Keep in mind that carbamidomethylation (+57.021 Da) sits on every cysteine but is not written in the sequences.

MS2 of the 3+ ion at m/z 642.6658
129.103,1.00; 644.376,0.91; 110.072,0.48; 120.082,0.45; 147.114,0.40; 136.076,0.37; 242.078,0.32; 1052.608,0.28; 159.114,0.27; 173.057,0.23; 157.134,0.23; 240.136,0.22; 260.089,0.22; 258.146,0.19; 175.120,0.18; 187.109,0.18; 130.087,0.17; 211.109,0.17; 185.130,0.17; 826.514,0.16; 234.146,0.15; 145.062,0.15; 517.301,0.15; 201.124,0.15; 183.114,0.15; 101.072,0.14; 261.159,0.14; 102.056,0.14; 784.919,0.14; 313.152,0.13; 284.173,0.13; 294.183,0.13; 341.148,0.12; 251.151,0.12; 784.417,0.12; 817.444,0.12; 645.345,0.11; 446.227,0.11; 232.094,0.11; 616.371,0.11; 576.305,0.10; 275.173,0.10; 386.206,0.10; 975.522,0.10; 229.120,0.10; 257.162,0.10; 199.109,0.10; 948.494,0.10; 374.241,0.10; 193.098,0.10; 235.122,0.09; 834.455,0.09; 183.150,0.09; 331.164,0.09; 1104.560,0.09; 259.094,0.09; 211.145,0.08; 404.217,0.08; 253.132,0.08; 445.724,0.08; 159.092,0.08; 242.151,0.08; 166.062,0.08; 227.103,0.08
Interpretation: N[+0.9840]GSVEEEKPEPLVIEQK
Assignment confidence: confident, 98%
Other possibilities: nothing close
Modified residues: deamidation on N1
Chemical formula: C83H136N20O32
Explained intensity: 40%
Bonds covered: 10 of 16
From protein: Uncharacterized protein (EMF1, A0A1D8PQ33)
Taxon: Candida albicans
Peak assignments: 101.072 = Q immonium; 102.056 = E immonium; 129.103 = y1-H2O; 130.087 = y1-NH3; 145.062 = a2; 147.114 = y1; 173.057 = b2; 232.094 = a3; 242.078 = b3-H2O; 257.162 = y2-H2O; 258.146 = y2-NH3; 260.089 = b3; 275.173 = y2; 341.148 = b4-H2O; 386.206 = y3-H2O; 404.217 = y3; 517.301 = y4; 616.371 = y5; 784.417 = y13++; 784.919 = y13++ iso1; 826.514 = y7; 1052.608 = y9

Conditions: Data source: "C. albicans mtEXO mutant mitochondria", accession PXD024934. The sample comes from Candida albicans. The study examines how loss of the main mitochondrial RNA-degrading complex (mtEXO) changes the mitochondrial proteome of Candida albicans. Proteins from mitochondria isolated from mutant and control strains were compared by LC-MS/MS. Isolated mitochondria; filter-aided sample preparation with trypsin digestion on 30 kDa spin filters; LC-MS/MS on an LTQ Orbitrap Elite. Experimental condition: material: isolated mitochondria; extract: FASP trypsin digest. Protein digestion was performed with trypsin. MS2 spectra: HCD, acquired on LTQ Orbitrap Elite.